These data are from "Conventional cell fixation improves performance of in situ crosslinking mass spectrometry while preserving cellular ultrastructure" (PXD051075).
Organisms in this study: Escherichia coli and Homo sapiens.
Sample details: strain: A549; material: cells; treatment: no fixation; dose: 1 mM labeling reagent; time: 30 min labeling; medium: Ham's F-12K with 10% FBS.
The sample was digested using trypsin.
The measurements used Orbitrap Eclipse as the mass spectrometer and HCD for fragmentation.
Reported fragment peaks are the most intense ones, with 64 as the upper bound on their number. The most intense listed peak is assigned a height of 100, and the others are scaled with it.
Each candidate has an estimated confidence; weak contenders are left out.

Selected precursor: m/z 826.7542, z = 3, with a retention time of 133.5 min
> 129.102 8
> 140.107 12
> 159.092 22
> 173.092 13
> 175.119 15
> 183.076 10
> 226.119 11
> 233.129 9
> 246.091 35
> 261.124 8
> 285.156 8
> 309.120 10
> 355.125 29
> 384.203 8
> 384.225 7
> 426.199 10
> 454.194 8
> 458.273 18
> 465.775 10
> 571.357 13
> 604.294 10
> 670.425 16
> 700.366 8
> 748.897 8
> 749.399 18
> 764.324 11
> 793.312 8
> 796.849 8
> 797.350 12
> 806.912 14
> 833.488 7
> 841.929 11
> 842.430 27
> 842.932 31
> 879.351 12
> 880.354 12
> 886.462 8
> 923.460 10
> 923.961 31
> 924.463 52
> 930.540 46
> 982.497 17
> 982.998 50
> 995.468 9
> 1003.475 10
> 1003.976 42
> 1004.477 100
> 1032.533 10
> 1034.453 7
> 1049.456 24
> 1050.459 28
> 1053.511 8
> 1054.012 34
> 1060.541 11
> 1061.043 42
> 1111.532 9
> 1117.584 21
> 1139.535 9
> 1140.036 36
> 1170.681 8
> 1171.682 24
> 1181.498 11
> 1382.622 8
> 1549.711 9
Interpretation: MNLGVGAYRDDNGK(+57.02)PYVLPSVR (confidence 25%); or MNLGVGAYRDD(+57.02)NGKPYVLPSVR (confidence 5%); or MNLGVGAYRD(+57.02)DNGKPYVLPSVR (confidence 5%)
The doubt is over which residue is modified.
Annotated peaks (top candidate): {"175.119": "y1", "458.273": "y4", "571.357": "y5", "670.425": "y6", "833.488": "y7", "930.540": "y8", "465.775": "y8(2+)", "982.497": "y17(2+)", "1060.541": "y19(2+)", "246.091": "b2"}